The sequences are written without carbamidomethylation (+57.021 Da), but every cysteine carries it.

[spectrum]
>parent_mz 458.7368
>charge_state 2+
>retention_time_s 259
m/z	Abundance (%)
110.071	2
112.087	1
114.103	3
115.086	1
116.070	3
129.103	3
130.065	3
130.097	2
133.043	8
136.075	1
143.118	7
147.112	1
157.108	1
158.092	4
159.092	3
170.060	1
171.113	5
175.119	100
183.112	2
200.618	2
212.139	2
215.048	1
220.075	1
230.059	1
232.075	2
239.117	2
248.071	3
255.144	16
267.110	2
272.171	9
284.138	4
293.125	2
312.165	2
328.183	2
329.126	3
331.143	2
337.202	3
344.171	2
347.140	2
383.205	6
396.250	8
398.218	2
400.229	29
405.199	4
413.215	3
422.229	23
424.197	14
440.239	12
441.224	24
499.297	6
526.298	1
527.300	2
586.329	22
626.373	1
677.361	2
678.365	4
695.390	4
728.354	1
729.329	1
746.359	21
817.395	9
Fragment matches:
112.087	imm. R-NH3
133.043	imm. C(cam)
143.118	a2+
157.108	y1-H2O+
158.092	y1-NH3+
171.113	b2+
175.119	y1+
200.618	y4++
220.075	int(CS-CO)
230.059	int(CS-H2O)
232.075	int(AC)
248.071	int(CS)
329.126	int(CSV-H2O)
331.143	b3+
347.140	int(CSV)
383.205	y4-NH3+
400.229	y4+
499.297	y5+
586.329	y6+
728.354	y7-H2O+
729.329	y7-NH3+
746.359	y7+
817.395	y8+
Matches:
* VACSVPGAR: 0.99
Mods: only the fixed ones

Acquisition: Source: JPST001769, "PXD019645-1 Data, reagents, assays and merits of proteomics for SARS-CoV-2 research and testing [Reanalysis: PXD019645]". Digestion was done with trypsin. The instrument used was Orbitrap Fusion Lumos.